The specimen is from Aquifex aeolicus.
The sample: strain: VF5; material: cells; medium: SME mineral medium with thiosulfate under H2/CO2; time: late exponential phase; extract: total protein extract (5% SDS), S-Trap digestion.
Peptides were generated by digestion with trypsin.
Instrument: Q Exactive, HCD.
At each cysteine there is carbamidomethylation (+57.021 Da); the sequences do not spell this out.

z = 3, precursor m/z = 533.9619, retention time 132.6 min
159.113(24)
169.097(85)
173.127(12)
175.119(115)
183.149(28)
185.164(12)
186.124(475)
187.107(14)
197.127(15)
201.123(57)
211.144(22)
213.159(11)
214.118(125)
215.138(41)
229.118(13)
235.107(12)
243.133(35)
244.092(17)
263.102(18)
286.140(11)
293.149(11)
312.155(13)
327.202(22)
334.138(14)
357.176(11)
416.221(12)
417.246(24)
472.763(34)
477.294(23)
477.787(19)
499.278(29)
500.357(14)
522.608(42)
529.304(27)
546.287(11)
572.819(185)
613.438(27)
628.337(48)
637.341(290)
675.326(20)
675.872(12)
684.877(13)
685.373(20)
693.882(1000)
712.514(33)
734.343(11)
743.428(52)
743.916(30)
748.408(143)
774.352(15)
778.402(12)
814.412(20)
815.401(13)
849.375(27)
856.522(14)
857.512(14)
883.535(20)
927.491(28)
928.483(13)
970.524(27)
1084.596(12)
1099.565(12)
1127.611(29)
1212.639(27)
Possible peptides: {"NVLESIIREEIER": "99%"}
Mods: none | Monoisotopic mass: 1598.8628 Da | Precursor error: +0.7 ppm | Intensity explained: 74% | Backbone bonds with an ion: 10 of 12 | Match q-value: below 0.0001 | Species: Aquifex aeolicus
Annotated peaks: 175.119: y1 +R; 417.246: y3 +IE; 546.287: y4 +E; 675.326: y5 +E; 416.221: y6++ +R; 472.763: y7++ +I; 529.304: y8++ +I; 572.819: y9++ +S; 637.341: y10++ +E; 693.882: y11++ +L; 214.118: b2 +NV; 327.202: b3 +L; 814.412: y6-NH3; 927.491: y7-NH3; 1127.611: y9-NH3; 628.337: y10-H2O++; 684.877: y11-H2O++; 685.373: y11-NH3++; 186.124: a2; 173.127: internal SI-CO; 185.164: internal VL-CO; 201.123: internal SI; 213.159: internal VL; 215.138: internal LE-CO; 243.133: internal LE